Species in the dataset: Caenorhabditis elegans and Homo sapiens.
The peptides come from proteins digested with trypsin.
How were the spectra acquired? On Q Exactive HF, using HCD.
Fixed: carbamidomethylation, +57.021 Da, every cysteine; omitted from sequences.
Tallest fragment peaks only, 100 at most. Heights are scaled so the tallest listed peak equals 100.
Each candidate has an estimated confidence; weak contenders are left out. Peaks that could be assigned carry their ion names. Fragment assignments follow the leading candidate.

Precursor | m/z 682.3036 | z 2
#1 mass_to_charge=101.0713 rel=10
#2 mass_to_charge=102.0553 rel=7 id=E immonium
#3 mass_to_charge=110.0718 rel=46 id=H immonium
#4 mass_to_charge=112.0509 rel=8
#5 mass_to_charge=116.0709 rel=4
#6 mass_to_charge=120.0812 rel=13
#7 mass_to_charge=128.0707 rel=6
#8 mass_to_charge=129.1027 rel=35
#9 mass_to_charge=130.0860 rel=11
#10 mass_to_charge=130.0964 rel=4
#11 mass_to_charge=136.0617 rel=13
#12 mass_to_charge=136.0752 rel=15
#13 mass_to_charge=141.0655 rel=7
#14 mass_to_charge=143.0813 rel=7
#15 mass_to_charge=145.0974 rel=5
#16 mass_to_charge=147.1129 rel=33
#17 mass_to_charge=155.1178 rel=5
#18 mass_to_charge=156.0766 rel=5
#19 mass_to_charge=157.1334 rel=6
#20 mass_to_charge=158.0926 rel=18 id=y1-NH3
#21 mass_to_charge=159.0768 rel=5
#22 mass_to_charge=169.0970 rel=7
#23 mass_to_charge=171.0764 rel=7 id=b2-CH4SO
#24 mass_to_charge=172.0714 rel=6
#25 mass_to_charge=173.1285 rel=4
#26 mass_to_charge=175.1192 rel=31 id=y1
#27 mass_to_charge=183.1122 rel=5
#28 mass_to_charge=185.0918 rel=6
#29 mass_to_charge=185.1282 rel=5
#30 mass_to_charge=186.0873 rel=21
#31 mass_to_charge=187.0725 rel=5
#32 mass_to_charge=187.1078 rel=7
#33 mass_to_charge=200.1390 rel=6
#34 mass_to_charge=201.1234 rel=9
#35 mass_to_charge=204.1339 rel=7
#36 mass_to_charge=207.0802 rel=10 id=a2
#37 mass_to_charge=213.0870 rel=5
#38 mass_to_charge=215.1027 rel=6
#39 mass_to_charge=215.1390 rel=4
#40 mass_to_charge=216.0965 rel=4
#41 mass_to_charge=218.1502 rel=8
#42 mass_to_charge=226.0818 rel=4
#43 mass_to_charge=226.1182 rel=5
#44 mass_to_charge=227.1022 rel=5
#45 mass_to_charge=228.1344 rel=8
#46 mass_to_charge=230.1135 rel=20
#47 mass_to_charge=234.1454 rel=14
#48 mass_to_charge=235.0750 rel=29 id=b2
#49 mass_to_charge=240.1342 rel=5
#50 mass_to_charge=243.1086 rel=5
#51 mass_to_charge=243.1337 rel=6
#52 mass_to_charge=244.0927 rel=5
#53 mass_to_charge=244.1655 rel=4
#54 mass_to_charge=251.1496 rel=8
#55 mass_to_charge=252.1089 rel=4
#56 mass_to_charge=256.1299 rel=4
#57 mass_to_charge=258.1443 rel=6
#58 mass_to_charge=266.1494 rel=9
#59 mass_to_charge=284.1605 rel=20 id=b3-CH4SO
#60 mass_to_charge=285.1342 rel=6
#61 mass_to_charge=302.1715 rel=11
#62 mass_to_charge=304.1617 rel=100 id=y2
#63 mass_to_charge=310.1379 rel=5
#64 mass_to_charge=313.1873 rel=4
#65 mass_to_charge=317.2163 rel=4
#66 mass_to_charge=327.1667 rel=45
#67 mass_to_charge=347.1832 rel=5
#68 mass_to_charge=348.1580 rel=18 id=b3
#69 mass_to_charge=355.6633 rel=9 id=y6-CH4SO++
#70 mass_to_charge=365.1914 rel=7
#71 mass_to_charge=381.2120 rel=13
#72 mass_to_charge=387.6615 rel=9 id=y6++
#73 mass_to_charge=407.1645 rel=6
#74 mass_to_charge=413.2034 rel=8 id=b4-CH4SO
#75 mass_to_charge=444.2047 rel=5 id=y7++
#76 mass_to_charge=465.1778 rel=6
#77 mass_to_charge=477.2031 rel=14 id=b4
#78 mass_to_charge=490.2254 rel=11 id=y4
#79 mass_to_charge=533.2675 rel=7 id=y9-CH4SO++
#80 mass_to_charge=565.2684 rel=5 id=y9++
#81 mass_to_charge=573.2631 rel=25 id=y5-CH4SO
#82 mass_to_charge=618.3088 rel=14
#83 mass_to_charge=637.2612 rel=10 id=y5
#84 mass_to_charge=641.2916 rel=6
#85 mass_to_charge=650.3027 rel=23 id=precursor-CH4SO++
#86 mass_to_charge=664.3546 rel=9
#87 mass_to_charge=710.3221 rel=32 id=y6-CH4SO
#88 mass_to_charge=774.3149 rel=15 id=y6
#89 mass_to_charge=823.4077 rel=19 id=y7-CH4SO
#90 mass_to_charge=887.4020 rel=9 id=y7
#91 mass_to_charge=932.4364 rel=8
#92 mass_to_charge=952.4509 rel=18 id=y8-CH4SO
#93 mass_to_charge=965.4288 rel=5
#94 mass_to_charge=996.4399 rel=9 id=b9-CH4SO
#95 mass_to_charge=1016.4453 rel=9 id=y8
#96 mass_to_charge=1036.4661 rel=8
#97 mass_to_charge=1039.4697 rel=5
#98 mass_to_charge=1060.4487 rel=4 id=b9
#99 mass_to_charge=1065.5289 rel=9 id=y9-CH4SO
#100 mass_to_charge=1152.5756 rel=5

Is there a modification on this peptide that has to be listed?
Yes, as follows: oxidation on M1 and oxidation on M7.

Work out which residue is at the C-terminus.
Arginine, i.e. R.

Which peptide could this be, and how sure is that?
#1 M[Oxidation]SLELHM[Oxidation]ADER [99%]

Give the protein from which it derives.
NADH dehydrogenase [ubiquinone] 1 beta subcomplex subunit 6 (ndub-6, Q23597, Caenorhabditis elegans), residues 41 to 51.

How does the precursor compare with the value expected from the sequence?
The m/z should be 682.3027 in theory, so the error is +1.4 ppm.

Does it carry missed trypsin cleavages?
No missed sites.

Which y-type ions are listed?
y1, y2, y4, y5, y6, y7, y8 and y9.